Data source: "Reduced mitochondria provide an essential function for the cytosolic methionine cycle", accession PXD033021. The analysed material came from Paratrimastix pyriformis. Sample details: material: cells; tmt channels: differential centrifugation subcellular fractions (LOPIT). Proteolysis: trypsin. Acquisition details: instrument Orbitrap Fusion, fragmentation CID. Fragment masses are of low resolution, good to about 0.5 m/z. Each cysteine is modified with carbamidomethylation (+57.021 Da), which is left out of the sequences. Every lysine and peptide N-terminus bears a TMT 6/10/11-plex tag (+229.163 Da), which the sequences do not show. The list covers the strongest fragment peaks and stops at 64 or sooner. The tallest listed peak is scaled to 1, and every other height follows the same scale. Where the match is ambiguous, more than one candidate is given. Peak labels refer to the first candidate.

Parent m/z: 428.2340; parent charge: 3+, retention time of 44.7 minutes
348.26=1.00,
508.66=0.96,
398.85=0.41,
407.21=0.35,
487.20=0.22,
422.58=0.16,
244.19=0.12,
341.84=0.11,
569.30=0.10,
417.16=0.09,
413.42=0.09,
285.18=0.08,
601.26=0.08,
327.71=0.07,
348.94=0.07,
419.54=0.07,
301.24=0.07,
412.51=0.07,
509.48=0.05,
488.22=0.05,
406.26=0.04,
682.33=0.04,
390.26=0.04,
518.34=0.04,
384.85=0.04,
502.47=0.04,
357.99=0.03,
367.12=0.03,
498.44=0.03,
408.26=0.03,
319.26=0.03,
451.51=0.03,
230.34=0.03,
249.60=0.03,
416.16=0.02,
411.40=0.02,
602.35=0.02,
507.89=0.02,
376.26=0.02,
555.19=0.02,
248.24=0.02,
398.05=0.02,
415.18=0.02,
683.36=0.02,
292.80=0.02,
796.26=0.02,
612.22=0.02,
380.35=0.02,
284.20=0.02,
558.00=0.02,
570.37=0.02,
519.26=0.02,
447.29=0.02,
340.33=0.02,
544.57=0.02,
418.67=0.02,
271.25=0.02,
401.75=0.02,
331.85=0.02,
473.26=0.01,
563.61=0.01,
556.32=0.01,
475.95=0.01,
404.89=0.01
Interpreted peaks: 319.26 [y3] | 487.20 [y5] | 244.19 [y5²⁺] | 601.26 [y6] | 367.12 [b1] | 249.60 [b2²⁺] | 569.30 [b3] | 682.33 [b4] | 341.84 [b4²⁺] | 398.85 [b5²⁺] | 422.58 [precursor-H2O³⁺] | 488.22 [y5 isotope] | 570.37 [b3 isotope] | 602.35 [y6 isotope] | 683.36 [b4 isotope]
Ranked matches:
#1 HMAINPASGR - 99%
Mods: only the fixed ones | Elemental formula: C51[13C]4H92N17[15N]O15S | Matched intensity: 27% | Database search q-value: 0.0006 | From protein: GNAT family N-acetyltransferase (PAPYR_4013, A0ABQ8UL56) | Species: Paratrimastix pyriformis | Neutral mass: 1281.680 Da | Stretches of unproven order: P6-A7, S8-R10